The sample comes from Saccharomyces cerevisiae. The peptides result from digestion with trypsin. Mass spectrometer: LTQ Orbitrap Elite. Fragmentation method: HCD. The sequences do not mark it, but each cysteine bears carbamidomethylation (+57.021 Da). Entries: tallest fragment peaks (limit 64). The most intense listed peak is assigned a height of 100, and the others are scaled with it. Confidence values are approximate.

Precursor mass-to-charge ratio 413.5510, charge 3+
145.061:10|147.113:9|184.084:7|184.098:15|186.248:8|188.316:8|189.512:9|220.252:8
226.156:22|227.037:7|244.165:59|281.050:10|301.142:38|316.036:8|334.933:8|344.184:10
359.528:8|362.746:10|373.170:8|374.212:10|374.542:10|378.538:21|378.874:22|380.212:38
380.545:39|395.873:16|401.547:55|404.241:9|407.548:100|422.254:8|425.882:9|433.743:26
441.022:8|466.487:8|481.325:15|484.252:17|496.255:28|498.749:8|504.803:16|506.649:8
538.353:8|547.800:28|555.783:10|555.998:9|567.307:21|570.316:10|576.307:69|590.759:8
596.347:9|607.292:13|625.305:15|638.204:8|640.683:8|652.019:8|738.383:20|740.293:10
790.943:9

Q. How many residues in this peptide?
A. 10 amino acid residues.

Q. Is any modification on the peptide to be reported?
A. Yes, this peptide carries succinylation on K3.

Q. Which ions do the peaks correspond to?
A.
147.113  y1+
244.165  y2+
496.255  y4+
625.305  y5+
738.383  y6+
433.743  y7++
547.800  y8++
576.307  y9++
145.061  b2+
373.170  b3+
226.156  y2-H2O+
607.292  y5-H2O+
567.307  y9-H2O++
596.347  b5-H2O+
407.548  prec-H2O+++

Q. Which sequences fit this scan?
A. SGK[+100.0160]KLEDHPK
Certainty: secure, 98%

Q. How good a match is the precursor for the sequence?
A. Since the calculated m/z is 413.5507, the error works out to +0.7 ppm.